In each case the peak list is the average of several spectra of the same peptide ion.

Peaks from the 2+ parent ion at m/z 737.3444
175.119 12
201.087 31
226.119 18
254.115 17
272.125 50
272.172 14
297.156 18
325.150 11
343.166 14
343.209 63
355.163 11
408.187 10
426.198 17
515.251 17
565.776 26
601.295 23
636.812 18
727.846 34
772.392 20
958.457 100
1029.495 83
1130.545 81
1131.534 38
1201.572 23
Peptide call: EAAATAGEK[+58.0055]EDAPR (prob. 0.99)
Chemical formula: C59H96N18O26
Bonds covered: 7 of 13
Organism: Escherichia coli
Residues whose order the peaks leave open: E1-A2, T5-A6, G7-D11
Annotation: 175.119 = y1 +R, 272.172 = y2 +P, 343.209 = y3 +A, 1131.534 = y10, 201.087 = b2 +EA, 272.125 = b3 +A, 343.166 = b4 +A, 515.251 = b6 +TA, 254.115 = b3-H2O, 325.150 = b4-H2O, 426.198 = b5-H2O

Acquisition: The sample material stems from Escherichia coli. MS2 fragmentation method: HCD.